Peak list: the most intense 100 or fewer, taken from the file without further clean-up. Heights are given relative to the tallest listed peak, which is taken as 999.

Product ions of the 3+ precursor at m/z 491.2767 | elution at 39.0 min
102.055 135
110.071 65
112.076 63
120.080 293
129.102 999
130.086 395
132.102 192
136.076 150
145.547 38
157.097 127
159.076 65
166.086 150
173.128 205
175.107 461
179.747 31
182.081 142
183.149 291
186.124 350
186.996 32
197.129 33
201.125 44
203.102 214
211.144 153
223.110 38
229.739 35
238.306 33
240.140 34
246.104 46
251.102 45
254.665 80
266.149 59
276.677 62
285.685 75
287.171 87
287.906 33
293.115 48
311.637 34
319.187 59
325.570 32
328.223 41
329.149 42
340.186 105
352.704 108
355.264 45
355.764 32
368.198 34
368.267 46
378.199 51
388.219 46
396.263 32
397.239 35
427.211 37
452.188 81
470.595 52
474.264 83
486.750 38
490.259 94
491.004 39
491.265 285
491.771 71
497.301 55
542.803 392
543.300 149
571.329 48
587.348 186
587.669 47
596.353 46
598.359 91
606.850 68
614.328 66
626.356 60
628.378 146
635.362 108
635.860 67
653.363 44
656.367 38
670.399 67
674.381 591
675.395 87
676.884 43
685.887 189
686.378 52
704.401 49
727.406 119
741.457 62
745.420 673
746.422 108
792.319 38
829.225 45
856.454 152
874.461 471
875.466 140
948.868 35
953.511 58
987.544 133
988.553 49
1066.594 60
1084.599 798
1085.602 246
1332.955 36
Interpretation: TTGKPIEASIRGEL (99%)
PTMs: none
Elemental formula: C63H110N18O22
From protein: Annexin A6 (ANXA6, P08133)
Position in protein: 221-234
Organism: Homo sapiens
Observed mass: 1470.808 Da
What each peak is: Imm-E = 102.055 | y1 = 132.102 | internal TG = 159.076 | internal SI-28 = 173.128 | a2 = 175.107 | internal PI-28 = 183.149 | internal GK = 186.124 | internal SI = 201.125 | b2 = 203.102 | internal PI = 211.144 | internal TGK = 287.171 | internal PIE = 340.186 | b4 = 388.219 | internal GKPI = 396.263 | y4 = 474.264 | y10(2+) = 542.803 | y10(2+) 13C = 543.300 | y5 = 587.348 | b6 = 598.359 | y11(2+) = 606.850 | y12-18(2+) = 626.356 | y12(2+) = 635.362 | y12(2+) 13C = 635.860 | y6-18 = 656.367 | y6 = 674.381 | y13-18(2+) = 676.884 | y13(2+) = 685.887 | b7 = 727.406 | y7 = 745.420 | y7 13C = 746.422 | y8-18 = 856.454 | y8 = 874.461 | y8 13C = 875.466 | y9 = 987.544 | y9 13C = 988.553 | y10-18 = 1066.594 | y10 = 1084.599 | y10 13C = 1085.602

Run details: The biological material was derived from Homo sapiens. Dissociation method: HCD.